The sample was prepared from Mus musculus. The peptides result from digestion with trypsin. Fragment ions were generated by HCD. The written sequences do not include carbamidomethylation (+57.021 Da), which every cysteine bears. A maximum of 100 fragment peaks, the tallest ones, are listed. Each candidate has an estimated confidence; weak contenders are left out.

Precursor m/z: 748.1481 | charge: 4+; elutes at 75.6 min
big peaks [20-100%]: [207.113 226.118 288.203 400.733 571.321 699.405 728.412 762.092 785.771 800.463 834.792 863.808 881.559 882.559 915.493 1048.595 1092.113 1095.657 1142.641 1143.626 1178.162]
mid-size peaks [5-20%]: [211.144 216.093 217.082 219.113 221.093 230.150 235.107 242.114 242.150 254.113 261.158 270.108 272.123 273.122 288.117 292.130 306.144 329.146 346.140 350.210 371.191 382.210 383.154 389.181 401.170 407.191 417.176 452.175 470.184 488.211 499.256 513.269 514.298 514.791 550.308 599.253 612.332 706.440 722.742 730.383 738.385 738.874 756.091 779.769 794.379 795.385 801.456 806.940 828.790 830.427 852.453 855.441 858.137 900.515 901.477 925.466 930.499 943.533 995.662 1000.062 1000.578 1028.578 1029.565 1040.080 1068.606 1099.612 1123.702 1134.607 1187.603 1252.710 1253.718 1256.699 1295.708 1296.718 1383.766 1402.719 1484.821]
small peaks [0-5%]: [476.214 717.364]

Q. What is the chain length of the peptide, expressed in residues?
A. It has 28 residues.

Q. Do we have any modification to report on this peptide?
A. None to report.

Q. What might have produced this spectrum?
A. EAAESFATSPLSYRPVAIALDTKGPEIR - 0.99

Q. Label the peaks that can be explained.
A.
288.203  y2
514.298  y4
571.321  y5
699.405  y6
350.210  y6²⁺
800.463  y7
400.733  y7²⁺
915.493  y8
1028.578  y9
514.791  y9²⁺
1099.612  y10
550.308  y10²⁺
943.533  y17²⁺
1000.062  y18²⁺
1048.595  y19²⁺
1092.113  y20²⁺
728.412  y20³⁺
1142.641  y21²⁺
762.092  y21³⁺
1178.162  y22²⁺
785.771  y22³⁺
834.792  y23³⁺
863.808  y24³⁺
930.499  y26³⁺
272.123  b3
401.170  b4
1040.080  y19-NH3²⁺
254.113  b3-H2O
383.154  b4-H2O
470.184  b5-H2O
795.385  b15-H2O²⁺
207.113  SF-CO internal
211.144  PL internal
217.082  ES internal
219.113  FA internal
230.150  TK internal
235.107  SF internal
270.108  AES-H2O internal
288.117  AES internal
306.144  SFA internal
407.191  SFAT internal
Looks chimeric with: AVAEQIPLLVQGVR, 2+, precursor 746.95. Ions: b3 242.150, b4 371.191, b6 612.332, y8 881.559